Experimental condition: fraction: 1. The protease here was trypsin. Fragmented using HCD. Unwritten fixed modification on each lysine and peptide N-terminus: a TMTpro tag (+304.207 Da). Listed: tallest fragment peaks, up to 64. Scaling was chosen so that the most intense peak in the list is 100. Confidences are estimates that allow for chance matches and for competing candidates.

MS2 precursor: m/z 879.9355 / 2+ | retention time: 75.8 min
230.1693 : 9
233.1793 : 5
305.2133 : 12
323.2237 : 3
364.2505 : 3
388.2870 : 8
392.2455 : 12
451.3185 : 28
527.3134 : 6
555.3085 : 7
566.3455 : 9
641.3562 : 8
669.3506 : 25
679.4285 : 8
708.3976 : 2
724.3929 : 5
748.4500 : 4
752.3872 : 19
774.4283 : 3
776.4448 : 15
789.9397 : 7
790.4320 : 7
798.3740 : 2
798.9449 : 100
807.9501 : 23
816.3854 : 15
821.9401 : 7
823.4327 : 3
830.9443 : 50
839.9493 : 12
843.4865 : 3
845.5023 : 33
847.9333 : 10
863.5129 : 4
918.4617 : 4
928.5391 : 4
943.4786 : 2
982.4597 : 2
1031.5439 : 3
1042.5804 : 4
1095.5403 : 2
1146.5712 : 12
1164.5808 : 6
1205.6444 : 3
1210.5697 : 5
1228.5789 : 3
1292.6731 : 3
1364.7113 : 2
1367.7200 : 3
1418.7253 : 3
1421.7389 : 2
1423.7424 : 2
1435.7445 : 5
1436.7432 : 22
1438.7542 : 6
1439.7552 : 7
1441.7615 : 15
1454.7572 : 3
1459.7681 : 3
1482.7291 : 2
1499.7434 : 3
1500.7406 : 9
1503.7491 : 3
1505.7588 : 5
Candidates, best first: {"SYNM[Oxidation]PS[Phospho]LDK": "99%"}
Mods: oxidation on M4 and phosphorylation on S6
Molecular formula: C61[13C]14H122N13[15N]4O26PS
Monoisotopic mass: 1757.8556 Da
Precursor mass error: +0.5 ppm
Bond coverage: 7 of 8
Order taken from the database: P5-S6
Labelled peaks:
whole tag: 305.21
a1: 364.25
b1: 392.25
y1: 451.32
a2: 527.31
b2: 555.31
y2: 566.35
a3: 641.36
b3: 669.35
y3: 679.43
y4-98: 748.45
b4-64: 752.39
b4-18: 798.37
b4: 816.39
parent-98^2+: 830.94
y5-98: 845.50
parent-64^2+: 847.93
y5: 943.48
b6-98: 982.46
b7-98: 1095.54
b8-98: 1210.57